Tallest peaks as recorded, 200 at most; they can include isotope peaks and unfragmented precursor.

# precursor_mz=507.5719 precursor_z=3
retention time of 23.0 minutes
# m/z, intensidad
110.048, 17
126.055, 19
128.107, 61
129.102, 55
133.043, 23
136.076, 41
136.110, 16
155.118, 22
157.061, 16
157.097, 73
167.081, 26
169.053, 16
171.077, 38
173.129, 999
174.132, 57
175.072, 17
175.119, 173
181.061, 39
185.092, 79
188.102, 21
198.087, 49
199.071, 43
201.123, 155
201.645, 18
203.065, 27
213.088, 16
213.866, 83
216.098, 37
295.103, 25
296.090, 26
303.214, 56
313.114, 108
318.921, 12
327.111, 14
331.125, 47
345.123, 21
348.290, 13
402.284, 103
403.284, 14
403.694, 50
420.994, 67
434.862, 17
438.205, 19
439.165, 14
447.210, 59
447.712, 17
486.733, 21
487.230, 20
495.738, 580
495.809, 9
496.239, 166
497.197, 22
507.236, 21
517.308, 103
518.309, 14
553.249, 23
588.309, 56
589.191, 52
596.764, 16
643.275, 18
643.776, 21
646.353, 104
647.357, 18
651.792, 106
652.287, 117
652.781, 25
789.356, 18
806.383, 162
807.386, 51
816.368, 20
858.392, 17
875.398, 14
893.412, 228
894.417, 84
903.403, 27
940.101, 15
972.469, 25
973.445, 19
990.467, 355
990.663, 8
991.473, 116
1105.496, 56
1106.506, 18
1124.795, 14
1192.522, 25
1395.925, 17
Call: TVQSDPSC(cam)EDVKR - 0.99
Modifications: carbamidomethylation on C8 | Elemental formula: C60H101N19O25S | Calculated monoisotopic mass: 1519.6937 Da | Precursor mass error: +0.1 ppm | Matched intensity: 83% | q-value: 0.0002 | Protein match: Isoform 2 of ADP-ribosylation factor-like protein 6 (Arl6, O88848-2) | Location: 181-193 | Protein's organism: Mus musculus | Order not fixed by the main ion series: T1-V2
Peak assignments: y1+ (175.119); y2+ (303.214); y3+ (402.284); y3++ (201.645); y4+ (517.308); y5+ (646.353); y6+ (806.383); y6++ (403.694); y7+ (893.412); y7++ (447.210); y8+ (990.467); y8++ (495.738); y9+ (1105.496); y9++ (553.249); y10+ (1192.522); y10++ (596.764); b2+ (201.123); y6-NH3+ (789.356); y7-H2O+ (875.398); y7-H2O++ (438.205); y8-NH3+ (973.445); y8-H2O++ (486.733); y11-H2O++ (651.792); y11-NH3++ (652.287); a2+ (173.129); int. PS-CO (157.097); int. PS-H2O (167.081); int. SD-CO (175.072); int. PS (185.092); int. QS-CO (188.102); int. QS-H2O (198.087); int. SD (203.065); int. DP (213.088); int. QS (216.098); int. QSD-H2O (313.114); int. PSC(cam)-H2O (327.111); int. QSD (331.125); int. PSC(cam) (345.123); int. PSC(cam)ED (589.191); immonium C(cam) (133.043); a2+ M+1 (174.132); y7++ M+1 (447.712); y8-H2O++ M+1 (487.230); y8++ M+1 (496.239); y4+ M+1 (518.309); y5+ M+1 (647.357); y6+ M+1 (807.386); y7+ M+1 (894.417); y8+ M+1 (991.473); y9+ M+1 (1106.506)

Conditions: Species listed for the study: Bos taurus and Mus musculus. Enzymatic digestion was performed using trypsin. Acquisition: HCD on Q Exactive HF.